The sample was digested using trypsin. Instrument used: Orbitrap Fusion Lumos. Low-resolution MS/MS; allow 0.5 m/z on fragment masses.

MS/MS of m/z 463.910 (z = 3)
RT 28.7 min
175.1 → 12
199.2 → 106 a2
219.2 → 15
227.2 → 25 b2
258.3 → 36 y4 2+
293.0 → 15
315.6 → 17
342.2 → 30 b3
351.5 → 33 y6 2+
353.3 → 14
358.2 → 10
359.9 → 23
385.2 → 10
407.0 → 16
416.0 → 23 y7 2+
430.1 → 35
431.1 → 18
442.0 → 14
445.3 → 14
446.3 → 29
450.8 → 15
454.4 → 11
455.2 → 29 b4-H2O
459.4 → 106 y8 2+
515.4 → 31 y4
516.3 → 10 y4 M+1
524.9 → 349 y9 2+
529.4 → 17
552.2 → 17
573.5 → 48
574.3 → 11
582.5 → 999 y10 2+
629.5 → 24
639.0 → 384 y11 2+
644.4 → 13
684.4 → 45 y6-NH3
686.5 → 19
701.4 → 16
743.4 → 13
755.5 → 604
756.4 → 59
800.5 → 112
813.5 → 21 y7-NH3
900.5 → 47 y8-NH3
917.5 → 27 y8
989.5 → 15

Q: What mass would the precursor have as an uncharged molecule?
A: 1388.708 Da, i.e. (m/z − 1.00728) × 3.

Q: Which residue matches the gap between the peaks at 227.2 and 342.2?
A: The spacing of 115.0 matches aspartate (D), whose residue mass is 115.0.

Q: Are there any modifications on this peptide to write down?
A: None to report.

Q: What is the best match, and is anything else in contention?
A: LLDMSEGEIRAR
Confidence in the match: 99%

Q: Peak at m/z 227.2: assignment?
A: The peak at m/z 227.2 is the ion b2, which here means the first 2 residues (LL), charge 1+.